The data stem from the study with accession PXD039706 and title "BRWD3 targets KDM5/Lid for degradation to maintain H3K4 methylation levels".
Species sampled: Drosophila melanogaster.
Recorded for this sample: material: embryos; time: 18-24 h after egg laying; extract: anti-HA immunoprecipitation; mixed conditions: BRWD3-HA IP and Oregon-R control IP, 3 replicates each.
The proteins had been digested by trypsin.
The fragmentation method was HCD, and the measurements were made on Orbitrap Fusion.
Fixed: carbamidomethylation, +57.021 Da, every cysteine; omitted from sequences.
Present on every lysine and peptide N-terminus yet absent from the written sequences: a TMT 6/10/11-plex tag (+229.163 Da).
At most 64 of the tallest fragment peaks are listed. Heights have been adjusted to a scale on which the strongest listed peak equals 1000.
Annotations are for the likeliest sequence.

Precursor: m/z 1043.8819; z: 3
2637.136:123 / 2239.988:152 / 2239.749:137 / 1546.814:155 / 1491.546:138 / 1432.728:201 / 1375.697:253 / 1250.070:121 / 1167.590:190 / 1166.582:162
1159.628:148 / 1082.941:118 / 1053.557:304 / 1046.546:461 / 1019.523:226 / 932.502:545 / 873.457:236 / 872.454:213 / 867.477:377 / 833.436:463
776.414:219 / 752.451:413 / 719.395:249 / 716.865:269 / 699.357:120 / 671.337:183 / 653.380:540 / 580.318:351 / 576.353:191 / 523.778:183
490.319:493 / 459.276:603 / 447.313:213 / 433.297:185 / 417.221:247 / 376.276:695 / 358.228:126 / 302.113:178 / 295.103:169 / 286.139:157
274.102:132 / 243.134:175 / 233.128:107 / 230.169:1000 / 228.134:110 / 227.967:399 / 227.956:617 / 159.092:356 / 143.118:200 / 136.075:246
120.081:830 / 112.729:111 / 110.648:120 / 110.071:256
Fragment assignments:
376.276 y1
490.319 y2
653.380 y3
752.451 y4
867.477 y5
1053.557 y6
358.228 b2
459.276 b3
719.395 b5
776.414 b6
833.436 b7
932.502 b8
1046.546 b9
1159.628 b10
1375.697 b12
1432.728 b13
228.134 int NL
274.102 int TDG
286.139 int DGI
302.113 int WD
120.081 immonium F
136.075 immonium Y
159.092 immonium W
230.169 intact tag
Rank 1: GATPYGGVNLTDGIVFDGLWDVYNK, 0.99
Modified residues: only the fixed ones
Molecular formula: C139[13C]8H219N31[15N]2O42
Share of listed intensity explained: 60%
Backbone bonds with an ion: 16 of 24
Protein match: Acetyl-CoA acetyltransferase 1, isoform A (Acat1, Q9W3N9)
Position in protein: 149-173
Organism: Drosophila melanogaster
Residues the ladder does not order: G1-A2, P4-Y5, T11-D12, I14-L19